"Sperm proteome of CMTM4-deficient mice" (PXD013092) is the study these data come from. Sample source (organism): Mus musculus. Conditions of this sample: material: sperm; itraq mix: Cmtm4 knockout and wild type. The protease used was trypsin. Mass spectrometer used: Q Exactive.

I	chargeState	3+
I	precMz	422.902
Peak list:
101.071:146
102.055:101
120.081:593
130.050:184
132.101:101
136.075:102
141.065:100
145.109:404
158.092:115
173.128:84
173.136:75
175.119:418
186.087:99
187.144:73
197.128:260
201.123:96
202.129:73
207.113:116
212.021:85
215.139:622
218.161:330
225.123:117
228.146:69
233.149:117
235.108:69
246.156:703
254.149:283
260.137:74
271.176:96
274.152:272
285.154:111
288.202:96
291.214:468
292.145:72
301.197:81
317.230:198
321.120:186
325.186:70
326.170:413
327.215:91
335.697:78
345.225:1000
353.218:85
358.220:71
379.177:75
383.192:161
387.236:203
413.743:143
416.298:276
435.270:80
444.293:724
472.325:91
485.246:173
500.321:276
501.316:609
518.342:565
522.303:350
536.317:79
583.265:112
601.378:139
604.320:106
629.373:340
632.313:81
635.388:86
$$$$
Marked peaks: y1 +R 175.12; y2 +L 288.20; y3 +F 435.27; y4 +S 522.30; y5 +L 635.39; b1 +(+144.10)-E 274.15; b4 +PGG 485.25; b5 +F 632.31; y1-NH3 158.09; y2-NH3 271.18; a1 246.16; a5 604.32; E immonium 102.06; F immonium 120.08; tag ion 145.11
Best candidate: (+144.10)-EPGGFLSFLR
Conf.: 99%
Explained intensity: 27%; Cleavages seen: 7 of 9; Source protein: Ankyrin-1 (Ank1, Q02357); Position in protein: 1331-1340; Protein's organism: Mus musculus